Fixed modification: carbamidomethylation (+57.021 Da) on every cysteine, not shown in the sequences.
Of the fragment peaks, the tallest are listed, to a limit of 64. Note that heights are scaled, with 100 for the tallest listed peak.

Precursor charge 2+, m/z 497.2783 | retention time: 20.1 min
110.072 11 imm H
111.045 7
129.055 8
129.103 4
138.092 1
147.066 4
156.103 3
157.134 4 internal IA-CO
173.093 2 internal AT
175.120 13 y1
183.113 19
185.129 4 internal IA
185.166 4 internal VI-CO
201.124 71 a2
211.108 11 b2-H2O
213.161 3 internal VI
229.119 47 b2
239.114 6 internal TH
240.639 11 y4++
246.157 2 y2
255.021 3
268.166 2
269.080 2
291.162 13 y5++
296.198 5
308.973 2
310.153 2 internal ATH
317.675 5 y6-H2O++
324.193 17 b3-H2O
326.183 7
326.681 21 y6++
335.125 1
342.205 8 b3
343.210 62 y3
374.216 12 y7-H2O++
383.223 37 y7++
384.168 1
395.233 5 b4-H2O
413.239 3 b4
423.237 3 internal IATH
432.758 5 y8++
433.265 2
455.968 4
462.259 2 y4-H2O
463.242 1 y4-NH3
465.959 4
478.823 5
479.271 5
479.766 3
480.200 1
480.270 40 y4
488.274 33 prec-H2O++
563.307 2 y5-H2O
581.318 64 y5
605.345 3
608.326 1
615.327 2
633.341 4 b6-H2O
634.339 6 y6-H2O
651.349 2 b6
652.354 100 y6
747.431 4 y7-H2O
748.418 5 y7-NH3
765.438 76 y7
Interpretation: EVIATHPAR
Posterior probability: 99%
PTMs: none; Formula: C43H72N14O13; Share of listed intensity explained: 88%; From protein: Vitrin (VIT, Q6UXI7); Protein positions: 637-645; Organism: Homo sapiens; Measured neutral mass: 992.542 Da; Stretches of unproven order: none

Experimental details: The analysed material came from Homo sapiens. Ions fragmented via HCD.